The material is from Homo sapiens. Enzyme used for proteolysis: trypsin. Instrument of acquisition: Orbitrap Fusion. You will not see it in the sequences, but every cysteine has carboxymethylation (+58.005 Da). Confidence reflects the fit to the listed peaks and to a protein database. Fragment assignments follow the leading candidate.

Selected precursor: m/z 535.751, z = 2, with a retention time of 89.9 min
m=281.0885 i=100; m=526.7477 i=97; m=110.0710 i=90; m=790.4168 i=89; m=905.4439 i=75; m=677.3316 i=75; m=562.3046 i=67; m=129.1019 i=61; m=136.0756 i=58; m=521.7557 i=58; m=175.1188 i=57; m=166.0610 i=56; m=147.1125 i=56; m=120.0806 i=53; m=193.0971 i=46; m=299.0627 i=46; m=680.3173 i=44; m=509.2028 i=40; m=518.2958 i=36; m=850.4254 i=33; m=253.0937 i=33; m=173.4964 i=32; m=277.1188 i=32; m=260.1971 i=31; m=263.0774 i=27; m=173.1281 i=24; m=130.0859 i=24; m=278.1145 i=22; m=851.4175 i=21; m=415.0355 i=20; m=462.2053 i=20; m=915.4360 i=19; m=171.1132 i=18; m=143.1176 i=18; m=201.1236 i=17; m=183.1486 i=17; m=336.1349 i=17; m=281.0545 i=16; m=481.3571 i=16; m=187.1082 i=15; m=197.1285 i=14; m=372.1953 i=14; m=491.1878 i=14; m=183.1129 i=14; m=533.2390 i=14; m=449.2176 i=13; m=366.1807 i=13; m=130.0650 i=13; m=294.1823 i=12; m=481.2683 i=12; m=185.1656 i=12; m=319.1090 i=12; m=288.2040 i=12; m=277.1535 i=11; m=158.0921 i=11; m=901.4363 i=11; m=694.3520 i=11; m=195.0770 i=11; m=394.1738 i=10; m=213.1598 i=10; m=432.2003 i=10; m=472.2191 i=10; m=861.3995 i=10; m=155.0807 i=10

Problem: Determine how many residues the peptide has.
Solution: A total of 8 residues.

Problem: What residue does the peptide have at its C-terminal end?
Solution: R (arginine).

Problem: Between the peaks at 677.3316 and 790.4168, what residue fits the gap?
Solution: Observed difference: 113.0852. Matching residue: leucine or isoleucine (L/I). Residue mass: 113.0841.

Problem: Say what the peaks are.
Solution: 175.1188 is y1 +R, 336.1349 is y2 +C, 449.2176 is y3 +I, 562.3046 is y4 +L, 677.3316 is y5 +D, 790.4168 is y6 +L, 905.4439 is y7 +D, 166.0610 is b1 +(+27.99)-H, 281.0885 is b2 +D, 394.1738 is b3 +L, 509.2028 is b4 +D, 158.0921 is y1-NH3, 319.1090 is y2-NH3, 263.0774 is b2-H2O, 491.1878 is b4-H2O, 253.0937 is a2, 366.1807 is a3, 526.7477 is p-H2O(2+), 110.0710 is imm H

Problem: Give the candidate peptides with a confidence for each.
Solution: (+27.99)-HDLDLICR
Assignment confidence: fairly confident, 90%